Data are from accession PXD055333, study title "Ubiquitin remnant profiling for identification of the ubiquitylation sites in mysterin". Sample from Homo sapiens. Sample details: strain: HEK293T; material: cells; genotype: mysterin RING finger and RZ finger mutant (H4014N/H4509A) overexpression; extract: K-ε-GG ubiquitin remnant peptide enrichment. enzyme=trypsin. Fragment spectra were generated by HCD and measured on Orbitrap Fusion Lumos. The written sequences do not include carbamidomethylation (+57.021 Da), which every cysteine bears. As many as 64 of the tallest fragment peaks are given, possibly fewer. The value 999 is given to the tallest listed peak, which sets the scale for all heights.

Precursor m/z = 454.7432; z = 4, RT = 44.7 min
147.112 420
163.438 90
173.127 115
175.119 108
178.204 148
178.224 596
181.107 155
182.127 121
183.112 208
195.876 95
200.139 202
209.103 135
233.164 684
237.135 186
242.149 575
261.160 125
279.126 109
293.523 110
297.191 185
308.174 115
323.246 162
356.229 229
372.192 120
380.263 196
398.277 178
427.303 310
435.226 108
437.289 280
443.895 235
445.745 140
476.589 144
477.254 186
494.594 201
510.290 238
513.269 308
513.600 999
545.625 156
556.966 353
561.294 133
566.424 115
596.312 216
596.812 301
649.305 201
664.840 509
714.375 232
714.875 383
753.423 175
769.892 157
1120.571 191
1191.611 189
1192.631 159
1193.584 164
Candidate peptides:
1. FLQVHASSGHK(gg)YSLK | 99%
Mods: a diglycine remnant of ubiquitin on K11 | Monoisotopic mass: 1814.9428 Da | Precursor mass error: +0.5 ppm | Intensity explained: 36% | Cleavages seen: 8 of 14 | Taxon: Homo sapiens | Precursor neutral mass: 1814.944 Da
Peak labels:
- 233.164: a2
- 664.840: y11++
- 147.112: y1
- 714.875: y12++ 13C
- 556.966: y14+++
- 596.812: y10++ 13C
- 510.290: y4
- 714.375: y12++
- 596.312: y10++
- 1120.571: y9
- 1191.611: y10
- 769.892: b13-H2O++
- 476.589: y12+++
- 261.160: b2
- 372.192: b3-NH3
- 308.174: int VHA